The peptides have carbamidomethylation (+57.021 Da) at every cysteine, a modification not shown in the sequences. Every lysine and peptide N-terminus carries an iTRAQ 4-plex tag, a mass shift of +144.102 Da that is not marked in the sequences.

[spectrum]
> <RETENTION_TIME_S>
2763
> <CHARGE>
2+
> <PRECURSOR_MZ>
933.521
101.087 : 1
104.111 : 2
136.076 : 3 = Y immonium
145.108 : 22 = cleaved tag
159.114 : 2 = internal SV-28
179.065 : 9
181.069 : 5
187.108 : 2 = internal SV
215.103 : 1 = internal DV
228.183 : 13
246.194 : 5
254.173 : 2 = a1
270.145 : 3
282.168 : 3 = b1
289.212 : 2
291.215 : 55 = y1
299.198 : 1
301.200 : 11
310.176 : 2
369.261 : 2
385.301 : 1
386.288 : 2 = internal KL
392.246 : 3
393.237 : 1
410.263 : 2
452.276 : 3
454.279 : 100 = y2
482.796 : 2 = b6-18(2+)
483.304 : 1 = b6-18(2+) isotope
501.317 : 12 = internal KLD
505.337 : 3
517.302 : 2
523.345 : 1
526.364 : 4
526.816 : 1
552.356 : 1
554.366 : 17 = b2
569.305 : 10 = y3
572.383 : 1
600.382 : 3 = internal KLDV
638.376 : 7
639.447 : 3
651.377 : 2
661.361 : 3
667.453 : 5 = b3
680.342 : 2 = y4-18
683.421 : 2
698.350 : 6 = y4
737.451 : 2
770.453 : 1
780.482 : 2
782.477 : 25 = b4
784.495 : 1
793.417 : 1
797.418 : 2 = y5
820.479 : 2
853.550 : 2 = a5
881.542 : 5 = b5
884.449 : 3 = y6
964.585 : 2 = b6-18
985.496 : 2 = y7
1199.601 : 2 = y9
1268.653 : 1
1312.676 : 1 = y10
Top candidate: HKLDVTSVEDYK (0.99)
PTMs: only the fixed ones
Molecular formula: C75[13C]9H136N19[15N]3O25
Bond coverage: 11 of 11
Source protein: T-complex protein 1 subunit epsilon (CCT5, P48643)
Location: 264-275
Taxon: Homo sapiens
Order not fixed by the main ion series: none

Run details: The sample was obtained from Homo sapiens. Recorded for this sample: strain: HCT116; material: cells; health: colorectal cancer; itraq mix: metastatic clone (116, 117) vs non-metastatic parent clone (114, 115). The protein sample was treated with trypsin for digestion. For these measurements the instrument was LTQ Orbitrap Velos.